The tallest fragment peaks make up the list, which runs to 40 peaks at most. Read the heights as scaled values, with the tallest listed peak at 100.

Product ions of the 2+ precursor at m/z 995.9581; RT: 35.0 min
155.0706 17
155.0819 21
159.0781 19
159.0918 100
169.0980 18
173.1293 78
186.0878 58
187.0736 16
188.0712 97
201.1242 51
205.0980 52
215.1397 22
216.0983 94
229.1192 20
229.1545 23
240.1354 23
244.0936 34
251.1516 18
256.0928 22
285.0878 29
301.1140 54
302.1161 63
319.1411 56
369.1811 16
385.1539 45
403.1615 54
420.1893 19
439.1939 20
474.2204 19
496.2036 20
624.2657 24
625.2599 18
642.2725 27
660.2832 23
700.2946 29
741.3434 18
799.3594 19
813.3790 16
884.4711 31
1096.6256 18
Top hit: SLGTDGEVGGEGVNADITNW [0.90]
Elemental formula: C83H127N23O34; Calculated mass: 1989.8916 Da; Precursor error: +5.1 ppm; Bond coverage: 6 of 19; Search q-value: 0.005; Protein match: Type II secretion system core protein G (gspG, A0A0K2GCE2); Protein positions: 154-173; Order taken from the database: S1-L2, G3-D5, G6-E7, V8-I17
Peak annotations:
y1: 205.0980
y2: 319.1411
y3: 420.1893
b2: 201.1242
b5: 474.2204
b7: 660.2832
y2-NH3: 302.1161
y3-NH3: 403.1615
b3-H2O: 240.1354
b7-H2O: 642.2725
b8-H2O: 741.3434
a2: 173.1293
int(GT): 159.0781
int(NA): 186.0878
int(GE): 187.0736
int(IT): 215.1397
int(TN): 216.0983
int(EV): 229.1192
int(GGE): 244.0936
int(NAD): 301.1140
Imm-W: 159.0918

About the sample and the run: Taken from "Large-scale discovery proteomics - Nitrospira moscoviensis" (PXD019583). Origin (species): Nitrospira moscoviensis. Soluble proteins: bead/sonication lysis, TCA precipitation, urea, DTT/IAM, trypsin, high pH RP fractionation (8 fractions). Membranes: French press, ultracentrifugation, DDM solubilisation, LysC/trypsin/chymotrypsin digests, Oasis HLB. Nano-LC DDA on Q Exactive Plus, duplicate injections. Conditions of this sample: strain: M-1; genome: NZ_CP011801.1; material: cells; medium: NOB mineral salts medium with nitrite; setting: membrane bioreactor, steady state; extract: membrane protein fraction (DDM solubilised). Protease for the digest: chymotrypsin.